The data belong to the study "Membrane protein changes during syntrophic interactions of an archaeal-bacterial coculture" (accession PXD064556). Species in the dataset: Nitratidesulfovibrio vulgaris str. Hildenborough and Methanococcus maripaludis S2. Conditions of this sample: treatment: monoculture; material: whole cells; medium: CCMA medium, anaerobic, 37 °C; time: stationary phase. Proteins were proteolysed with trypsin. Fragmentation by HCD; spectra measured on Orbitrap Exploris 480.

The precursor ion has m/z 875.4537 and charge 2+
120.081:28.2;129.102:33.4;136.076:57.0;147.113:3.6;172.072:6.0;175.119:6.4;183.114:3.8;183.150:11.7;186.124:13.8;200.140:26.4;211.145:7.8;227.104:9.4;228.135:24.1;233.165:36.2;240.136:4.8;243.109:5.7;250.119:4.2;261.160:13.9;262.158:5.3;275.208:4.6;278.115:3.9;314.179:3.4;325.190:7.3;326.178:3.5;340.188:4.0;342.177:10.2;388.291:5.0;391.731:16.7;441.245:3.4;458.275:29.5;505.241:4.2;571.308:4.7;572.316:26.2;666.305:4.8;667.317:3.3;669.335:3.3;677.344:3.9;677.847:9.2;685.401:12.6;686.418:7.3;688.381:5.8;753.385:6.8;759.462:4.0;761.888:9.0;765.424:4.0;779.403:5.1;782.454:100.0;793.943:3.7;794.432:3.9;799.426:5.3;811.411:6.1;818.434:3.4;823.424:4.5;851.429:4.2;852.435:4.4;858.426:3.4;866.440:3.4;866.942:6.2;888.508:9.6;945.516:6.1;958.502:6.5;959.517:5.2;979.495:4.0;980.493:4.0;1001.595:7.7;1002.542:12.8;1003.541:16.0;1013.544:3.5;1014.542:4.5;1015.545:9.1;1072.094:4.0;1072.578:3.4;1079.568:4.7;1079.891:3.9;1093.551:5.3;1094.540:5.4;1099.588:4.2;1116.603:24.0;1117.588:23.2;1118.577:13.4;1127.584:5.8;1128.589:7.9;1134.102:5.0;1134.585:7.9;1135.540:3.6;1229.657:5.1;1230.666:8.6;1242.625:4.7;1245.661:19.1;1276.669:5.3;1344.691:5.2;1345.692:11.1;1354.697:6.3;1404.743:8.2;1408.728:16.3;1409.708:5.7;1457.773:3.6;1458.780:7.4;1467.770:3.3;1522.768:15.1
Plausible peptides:
  NLNYEDIEEEILKK (almost certain, 99%)
Formula: C77H124N18O28; Calculated monoisotopic mass: 1748.8832 Da; Mass error: +5.5 ppm; Protein match: Phenylalanine--tRNA ligase alpha subunit (pheS, Q6LX56); Organism: Methanococcus maripaludis; Residues whose order the peaks leave open: E5-D6, E9-I11
What each peak is:
129.102: y1-18
136.076: immonium Y
147.113: y1
200.140: a2
228.135: b2
275.208: y2
314.179: a3
342.177: b3
388.291: y3
505.241: b4
759.462: y6
761.888: y12(2+)
818.434: y13(2+)
866.440: precursor-18(2+)
866.942: precursor-17(2+)
888.508: y7
1001.595: y8
1099.588: y9-17
1245.661: y10
1408.728: y11
1522.768: y12
Another precursor seems to contribute: IFNGAGKPLDGGPEIIAEEKLDINGYPLNPVSR (4+, m/z 874.22): y1 175.119, b2 261.160, y4 458.275, y5 572.316, y6 685.401, b7 688.381, y7 782.454, y8 945.516, y9 1002.542, b10 1013.544, b12 1127.584, y12 1344.691, y13 1457.773